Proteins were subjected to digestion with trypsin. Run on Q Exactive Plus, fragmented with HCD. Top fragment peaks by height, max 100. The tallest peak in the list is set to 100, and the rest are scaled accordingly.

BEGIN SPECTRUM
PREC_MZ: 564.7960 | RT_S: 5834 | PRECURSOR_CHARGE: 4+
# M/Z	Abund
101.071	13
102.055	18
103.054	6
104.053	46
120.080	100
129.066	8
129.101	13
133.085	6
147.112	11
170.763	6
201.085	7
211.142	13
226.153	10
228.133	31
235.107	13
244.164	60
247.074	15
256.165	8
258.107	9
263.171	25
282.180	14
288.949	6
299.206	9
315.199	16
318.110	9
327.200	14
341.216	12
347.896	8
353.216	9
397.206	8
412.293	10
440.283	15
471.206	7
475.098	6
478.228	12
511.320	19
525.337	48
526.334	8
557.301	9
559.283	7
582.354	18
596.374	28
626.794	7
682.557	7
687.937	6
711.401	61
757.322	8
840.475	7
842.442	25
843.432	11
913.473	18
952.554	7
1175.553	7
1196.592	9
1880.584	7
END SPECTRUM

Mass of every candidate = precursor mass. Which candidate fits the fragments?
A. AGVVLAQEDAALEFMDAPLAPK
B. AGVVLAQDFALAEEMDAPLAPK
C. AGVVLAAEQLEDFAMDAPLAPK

Answer: C

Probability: 0.99
Ion assignments: a2 101.07, imm(E) 102.06, imm(M) 104.05, imm(F) 120.08, b2 129.07, y1-H2O 129.10, y1 147.11, internal AE 201.09, internal PL 211.14, y2-H2O 226.15, b3 228.13, y2 244.16, internal MD 247.07, internal GVV 256.17, internal EQ 258.11, y5++ 263.17, internal APL 282.18, a4 299.21, y3 315.20, internal AMD 318.11, b4 327.20, internal APLA 353.22, internal DAPL 397.21, b5 440.28, b6 511.32, y5 525.34, b7 582.35, y6 596.37, b8 711.40, y8 842.44, y9 913.47, b10 952.55, y11 1175.55, b12 1196.59